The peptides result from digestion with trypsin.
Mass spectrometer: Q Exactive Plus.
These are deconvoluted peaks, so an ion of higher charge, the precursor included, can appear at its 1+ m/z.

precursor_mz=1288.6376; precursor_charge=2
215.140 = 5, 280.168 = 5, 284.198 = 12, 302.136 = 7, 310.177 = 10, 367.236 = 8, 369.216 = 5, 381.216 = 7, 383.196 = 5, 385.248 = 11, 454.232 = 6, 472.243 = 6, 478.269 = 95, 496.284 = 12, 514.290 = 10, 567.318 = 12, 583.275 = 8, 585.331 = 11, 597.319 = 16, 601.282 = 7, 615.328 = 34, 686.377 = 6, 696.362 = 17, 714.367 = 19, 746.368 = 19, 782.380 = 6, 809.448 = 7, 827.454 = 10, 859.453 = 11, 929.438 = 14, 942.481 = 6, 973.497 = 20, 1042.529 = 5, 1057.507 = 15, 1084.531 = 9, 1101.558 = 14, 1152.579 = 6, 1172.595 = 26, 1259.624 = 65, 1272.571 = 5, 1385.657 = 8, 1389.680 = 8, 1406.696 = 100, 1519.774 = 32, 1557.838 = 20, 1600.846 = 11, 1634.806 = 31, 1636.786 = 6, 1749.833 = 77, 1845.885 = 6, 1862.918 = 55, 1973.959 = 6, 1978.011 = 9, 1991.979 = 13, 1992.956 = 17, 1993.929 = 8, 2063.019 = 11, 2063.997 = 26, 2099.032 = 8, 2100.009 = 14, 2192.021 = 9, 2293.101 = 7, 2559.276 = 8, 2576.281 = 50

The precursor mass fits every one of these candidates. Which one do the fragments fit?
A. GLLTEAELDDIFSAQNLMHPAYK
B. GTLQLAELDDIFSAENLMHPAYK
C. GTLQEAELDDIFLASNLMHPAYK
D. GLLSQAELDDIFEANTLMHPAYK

Best fit: A
Series b and y, matched ions: 26 for A, 10 for B, 9 for C and 9 for D.

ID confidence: 99%
Annotation: y12 at 1406.70, y4 at 478.27, y15 at 1749.83, y11 at 1259.62, y16 at 1862.92, p at 2576.28, y5 at 615.33, y13 at 1519.77, y14 at 1634.81, y10 at 1172.60, y8 at 973.50, y6 at 746.37, b7 at 714.37, b7-H2O at 696.36, b10 at 1057.51, y9 at 1101.56, y17 at 1991.98, b6-H2O at 567.32, b5-H2O at 496.28, b3 at 284.20, y7 at 859.45, b4 at 385.25, b6 at 585.33, b8 at 827.45, y2 at 310.18, b5 at 514.29, y9-NH3 at 1084.53, y12-NH3 at 1389.68, b19 at 2099.03, b4-H2O at 367.24, internal TEA at 302.14, y20 at 2293.10, y3 at 381.22, b8-H2O at 809.45, y16-NH3 at 1845.89, y17-H2O at 1973.96, a7 at 686.38, b11-H2O at 1152.58, b9 at 942.48, internal LT at 215.14